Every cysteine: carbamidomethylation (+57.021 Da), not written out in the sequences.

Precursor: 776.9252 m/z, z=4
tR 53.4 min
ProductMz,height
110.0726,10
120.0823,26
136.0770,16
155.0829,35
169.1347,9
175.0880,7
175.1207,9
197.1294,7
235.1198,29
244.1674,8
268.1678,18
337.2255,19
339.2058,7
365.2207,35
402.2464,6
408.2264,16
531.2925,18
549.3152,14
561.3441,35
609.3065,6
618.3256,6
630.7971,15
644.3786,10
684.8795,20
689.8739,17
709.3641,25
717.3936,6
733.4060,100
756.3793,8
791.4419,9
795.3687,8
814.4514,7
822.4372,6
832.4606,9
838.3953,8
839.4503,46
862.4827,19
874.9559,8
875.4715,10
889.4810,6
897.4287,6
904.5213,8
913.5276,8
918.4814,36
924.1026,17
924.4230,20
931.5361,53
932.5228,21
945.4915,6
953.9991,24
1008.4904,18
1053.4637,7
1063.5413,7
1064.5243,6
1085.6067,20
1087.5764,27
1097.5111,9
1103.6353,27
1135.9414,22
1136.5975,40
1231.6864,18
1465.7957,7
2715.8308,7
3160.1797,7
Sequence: PVPGPIPSSVPGLASAPDPHQQLAFLEINR 99%
Precursor error: +8.4 ppm
Share of listed intensity explained: 64%
Protein: EP300-interacting inhibitor of differentiation 2B (EID2B, Q96D98)
Protein positions: 63-92
Protein's organism: Homo sapiens
Observed mass: 3103.672 Da
Annotation: 175.1207 is y1+, 402.2464 is y3+, 531.2925 is y4+, 644.3786 is y5+, 791.4419 is y6+, 862.4827 is y7+, 1103.6353 is y9+, 1231.6864 is y10+, 684.8795 is y11++, 1465.7957 is y12+, 733.4060 is y12++, 839.4503 is y14++, 874.9559 is y15++, 918.4814 is y16++, 953.9991 is y17++, 1087.5764 is y20++, 197.1294 is b2+, 561.3441 is b6+, 832.4606 is b9+, 931.5361 is b10+, 1085.6067 is b12+, 945.4915 is y17-NH3++, 814.4514 is b9-H2O+, 913.5276 is b10-H2O+, 169.1347 is a2+, 155.0829 is int(PG), 235.1198 is int(PH), 268.1678 is int(GPI), 339.2058 is int(PGLA), 365.2207 is int(PGPI), 110.0726 is Imm-H, 120.0823 is Imm-F

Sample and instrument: The sample was obtained from Homo sapiens. Precursor fragmentation: HCD.